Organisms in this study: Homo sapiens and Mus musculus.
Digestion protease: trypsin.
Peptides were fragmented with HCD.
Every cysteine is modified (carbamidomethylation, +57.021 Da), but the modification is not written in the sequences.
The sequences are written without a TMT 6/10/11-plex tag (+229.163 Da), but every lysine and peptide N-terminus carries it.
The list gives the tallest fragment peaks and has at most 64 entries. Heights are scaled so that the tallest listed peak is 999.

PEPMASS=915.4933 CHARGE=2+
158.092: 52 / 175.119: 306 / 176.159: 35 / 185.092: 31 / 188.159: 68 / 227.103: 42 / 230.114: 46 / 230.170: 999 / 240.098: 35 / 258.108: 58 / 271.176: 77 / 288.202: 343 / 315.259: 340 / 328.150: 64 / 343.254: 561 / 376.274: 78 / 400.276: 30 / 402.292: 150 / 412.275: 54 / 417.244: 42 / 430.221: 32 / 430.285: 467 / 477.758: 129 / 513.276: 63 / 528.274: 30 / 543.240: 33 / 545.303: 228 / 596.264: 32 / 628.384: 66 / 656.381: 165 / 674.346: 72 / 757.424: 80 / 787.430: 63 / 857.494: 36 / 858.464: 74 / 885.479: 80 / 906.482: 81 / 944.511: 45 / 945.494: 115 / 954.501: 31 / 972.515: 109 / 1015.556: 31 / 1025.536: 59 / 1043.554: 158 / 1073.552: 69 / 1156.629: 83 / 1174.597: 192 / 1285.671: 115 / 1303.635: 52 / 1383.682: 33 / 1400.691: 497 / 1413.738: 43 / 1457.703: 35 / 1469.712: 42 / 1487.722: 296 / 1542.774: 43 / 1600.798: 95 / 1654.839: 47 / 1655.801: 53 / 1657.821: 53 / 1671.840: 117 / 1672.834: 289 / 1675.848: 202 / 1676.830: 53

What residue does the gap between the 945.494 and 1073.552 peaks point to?
The observed gap, 128.058, agrees with the residue mass of glutamine (Q), 128.059.

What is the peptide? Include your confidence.
- LSPETQSAIEQEIR - secure

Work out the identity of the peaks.
158.092: y1-17; 175.119: y1; 185.092: internal-SP; 227.103: internal-PE; 230.114: internal-TQ; 230.170: cleaved tag; 240.098: internal-EQ-18; 258.108: internal-EQ; 271.176: y2-17; 288.202: y2; 315.259: a1; 328.150: internal-PET; 343.254: b1; 402.292: a2; 412.275: b2-18; 417.244: y3; 430.285: b2; 528.274: y4-17; 543.240: internal-PETQS; 545.303: y4; 628.384: a4; 656.381: b4; 674.346: y5; 757.424: b5; 787.430: y6; 857.494: a6; 858.464: y7; 885.479: b6; 906.482: parent-18^2; 945.494: y8; 954.501: b7-18; 972.515: b7; 1015.556: a8; 1025.536: b8-18; 1043.554: b8; 1073.552: y9; 1156.629: b9; 1174.597: y10; 1285.671: b10; 1303.635: y11; 1383.682: y12-17; 1400.691: y12; 1413.738: b11; 1469.712: y13-18; 1487.722: y13; 1542.774: b12

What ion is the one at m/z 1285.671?
mz=1285.671; ion=b10; description=the first 10 residues (LSPETQSAIE), charge 1+